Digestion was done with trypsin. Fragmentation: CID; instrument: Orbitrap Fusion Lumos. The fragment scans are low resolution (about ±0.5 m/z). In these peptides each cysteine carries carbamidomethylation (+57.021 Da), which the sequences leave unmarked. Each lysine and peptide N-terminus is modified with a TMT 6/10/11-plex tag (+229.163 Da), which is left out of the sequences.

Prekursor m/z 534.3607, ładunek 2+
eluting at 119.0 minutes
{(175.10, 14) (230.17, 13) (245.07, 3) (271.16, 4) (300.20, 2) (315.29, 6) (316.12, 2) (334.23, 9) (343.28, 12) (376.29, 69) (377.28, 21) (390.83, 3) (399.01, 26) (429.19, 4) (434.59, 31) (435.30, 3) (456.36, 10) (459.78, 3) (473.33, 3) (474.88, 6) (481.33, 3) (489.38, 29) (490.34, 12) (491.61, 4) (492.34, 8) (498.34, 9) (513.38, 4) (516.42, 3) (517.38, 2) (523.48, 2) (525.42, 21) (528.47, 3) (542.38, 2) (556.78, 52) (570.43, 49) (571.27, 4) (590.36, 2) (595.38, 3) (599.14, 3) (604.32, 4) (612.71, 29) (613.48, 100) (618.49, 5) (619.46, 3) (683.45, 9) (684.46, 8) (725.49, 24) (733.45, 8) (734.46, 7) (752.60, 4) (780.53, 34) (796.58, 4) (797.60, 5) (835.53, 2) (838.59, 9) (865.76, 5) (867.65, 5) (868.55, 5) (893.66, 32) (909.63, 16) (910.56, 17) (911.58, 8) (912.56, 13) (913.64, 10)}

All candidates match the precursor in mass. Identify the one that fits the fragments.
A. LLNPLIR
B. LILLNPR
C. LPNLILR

A, i.e. LLNPLIR.

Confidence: 95%
Peaks accounted for: 175.10 is y1 | 498.34 is y4 | 725.49 is y6 | 343.28 is b1 | 456.36 is b2 | 570.43 is b3 | 780.53 is b5 | 893.66 is b6 | 271.16 is y2-17 | 481.33 is y4-17 | 595.38 is y5-17 | 315.29 is a1 | 542.38 is a3 | 525.42 is parent-18^2 | 571.27 is b3+i